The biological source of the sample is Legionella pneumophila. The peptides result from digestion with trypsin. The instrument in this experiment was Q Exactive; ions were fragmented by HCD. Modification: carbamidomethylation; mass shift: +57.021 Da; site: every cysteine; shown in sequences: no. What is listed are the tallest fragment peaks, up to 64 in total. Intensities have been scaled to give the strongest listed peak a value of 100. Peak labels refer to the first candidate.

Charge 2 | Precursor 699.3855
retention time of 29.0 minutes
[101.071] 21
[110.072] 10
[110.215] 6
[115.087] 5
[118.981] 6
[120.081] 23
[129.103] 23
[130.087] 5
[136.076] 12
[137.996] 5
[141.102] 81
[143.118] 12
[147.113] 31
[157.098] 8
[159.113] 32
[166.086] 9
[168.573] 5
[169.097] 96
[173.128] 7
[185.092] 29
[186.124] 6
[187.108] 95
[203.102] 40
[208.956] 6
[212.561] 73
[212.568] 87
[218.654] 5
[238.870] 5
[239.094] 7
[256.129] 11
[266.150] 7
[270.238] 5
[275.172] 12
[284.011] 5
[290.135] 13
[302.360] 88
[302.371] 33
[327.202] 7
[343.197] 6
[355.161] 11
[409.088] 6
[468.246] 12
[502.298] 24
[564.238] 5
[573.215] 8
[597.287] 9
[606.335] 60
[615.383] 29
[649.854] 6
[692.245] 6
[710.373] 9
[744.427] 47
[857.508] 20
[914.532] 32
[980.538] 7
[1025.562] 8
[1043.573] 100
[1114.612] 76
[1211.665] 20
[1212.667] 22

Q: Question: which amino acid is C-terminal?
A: Lysine, K.

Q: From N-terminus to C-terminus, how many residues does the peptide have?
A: The peptide is 13 residues long.

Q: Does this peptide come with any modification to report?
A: No, there is none to report.

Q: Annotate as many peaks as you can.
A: 147.113 -> y1; 275.172 -> y2; 502.298 -> y4; 615.383 -> y5; 744.427 -> y6; 857.508 -> y7; 914.532 -> y8; 1043.573 -> y9; 1114.612 -> y10; 1211.665 -> y11; 606.335 -> y11++; 649.854 -> y12++; 187.108 -> b2; 129.103 -> y1-H2O; 130.087 -> y1-NH3; 1025.562 -> y9-H2O; 169.097 -> b2-H2O; 266.150 -> b3-H2O; 159.113 -> a2; 157.098 -> int(SP-CO); 185.092 -> int(SP); 256.129 -> int(SPA); 355.161 -> int(PAEG); 468.246 -> int(PAEGI); 597.287 -> int(PAEGIE); 101.071 -> immonium Q; 1212.667 -> y11 M+1

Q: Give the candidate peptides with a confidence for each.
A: VSPAEGIEINLQK (0.99)

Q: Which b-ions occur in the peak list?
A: b2.

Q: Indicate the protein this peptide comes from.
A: Sec translocon accessory complex subunit YajC (yajC, A0A129BXR8), residues 84 to 96.